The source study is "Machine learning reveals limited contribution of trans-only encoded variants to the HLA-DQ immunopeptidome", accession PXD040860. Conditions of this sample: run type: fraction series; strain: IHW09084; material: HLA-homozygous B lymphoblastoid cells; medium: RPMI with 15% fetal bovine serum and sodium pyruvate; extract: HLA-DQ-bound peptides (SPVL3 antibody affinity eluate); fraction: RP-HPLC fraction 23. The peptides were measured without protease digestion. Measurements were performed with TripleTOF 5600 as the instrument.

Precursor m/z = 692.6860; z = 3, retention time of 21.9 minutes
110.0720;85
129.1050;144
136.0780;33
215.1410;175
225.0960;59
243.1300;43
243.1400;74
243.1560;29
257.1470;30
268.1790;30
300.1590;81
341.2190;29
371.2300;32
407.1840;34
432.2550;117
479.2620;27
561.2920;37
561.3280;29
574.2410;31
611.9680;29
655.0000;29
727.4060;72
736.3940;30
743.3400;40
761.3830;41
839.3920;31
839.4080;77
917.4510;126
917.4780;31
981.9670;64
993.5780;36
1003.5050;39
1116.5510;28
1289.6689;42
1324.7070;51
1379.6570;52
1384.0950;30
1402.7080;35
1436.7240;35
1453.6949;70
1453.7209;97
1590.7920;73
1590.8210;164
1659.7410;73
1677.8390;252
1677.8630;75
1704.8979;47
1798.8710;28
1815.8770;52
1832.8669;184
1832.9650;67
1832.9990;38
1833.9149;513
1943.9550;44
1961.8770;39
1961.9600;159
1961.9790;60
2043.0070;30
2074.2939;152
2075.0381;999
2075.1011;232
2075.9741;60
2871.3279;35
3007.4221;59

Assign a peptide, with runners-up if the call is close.
LEGVSHFFRELAEEKRE (confident)

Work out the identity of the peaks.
[(1833.9149, "y15"), (1677.8390, "y13"), (215.1410, "a2"), (917.4510, "b8"), (432.2550, "y3"), (1453.7209, "y11"), (110.0720, "imm. H"), (300.1590, "b3"), (839.4080, "y13(2+)"), (1590.7920, "y12"), (243.1300, "b2"), (1289.6689, "y10-17"), (761.3830, "y6"), (1003.5050, "y8"), (561.2920, "y4"), (1436.7240, "y11-17"), (917.4780, "y15(2+)")]